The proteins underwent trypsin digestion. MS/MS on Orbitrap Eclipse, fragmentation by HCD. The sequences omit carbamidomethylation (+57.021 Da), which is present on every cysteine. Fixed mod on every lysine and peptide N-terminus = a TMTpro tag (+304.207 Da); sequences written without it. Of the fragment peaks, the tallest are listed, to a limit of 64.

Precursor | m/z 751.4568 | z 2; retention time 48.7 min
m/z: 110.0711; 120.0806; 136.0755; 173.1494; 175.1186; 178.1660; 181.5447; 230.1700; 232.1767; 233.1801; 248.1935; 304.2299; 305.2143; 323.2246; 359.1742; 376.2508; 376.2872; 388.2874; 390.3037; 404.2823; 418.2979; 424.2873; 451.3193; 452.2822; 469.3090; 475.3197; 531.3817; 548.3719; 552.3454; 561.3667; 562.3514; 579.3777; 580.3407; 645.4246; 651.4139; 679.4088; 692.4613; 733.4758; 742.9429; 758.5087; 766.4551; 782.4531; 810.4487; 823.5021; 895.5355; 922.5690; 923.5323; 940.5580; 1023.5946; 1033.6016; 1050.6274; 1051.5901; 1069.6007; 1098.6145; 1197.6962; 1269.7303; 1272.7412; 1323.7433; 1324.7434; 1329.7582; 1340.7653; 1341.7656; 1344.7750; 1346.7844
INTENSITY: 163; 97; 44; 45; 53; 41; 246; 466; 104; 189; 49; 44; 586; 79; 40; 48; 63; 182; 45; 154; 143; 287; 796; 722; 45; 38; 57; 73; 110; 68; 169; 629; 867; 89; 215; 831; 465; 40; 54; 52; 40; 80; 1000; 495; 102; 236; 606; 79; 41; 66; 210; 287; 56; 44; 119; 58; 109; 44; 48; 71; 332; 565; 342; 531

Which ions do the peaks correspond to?
  810.4487 b4
  580.3407 b2
  679.4088 b3
  451.3193 y1
  452.2822 b1
  579.3777 y2
  923.5323 b5
  305.2143 whole tag
  823.5021 y4
  692.4613 y3
  1051.5901 b6
  424.2873 a1
  922.5690 y5
  651.4139 a3
  1050.6274 y6
  562.3514 y2-NH3
  552.3454 a2
  895.5355 a5
  120.0806 Imm-F
  782.4531 a4
  561.3667 y2-H2O
  742.9429 prec-NH3(2+)
  1023.5946 a6
  359.1742 int(QVM)

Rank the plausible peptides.
FQVMIQK
Confidence: 99%

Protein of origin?
Trafficking protein particle complex subunit 6B (Trappc6b, Q9D289), residues 151 to 157.

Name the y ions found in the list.
y1, y2, y3, y4, y5 and y6.

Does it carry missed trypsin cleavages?
The peptide contains none.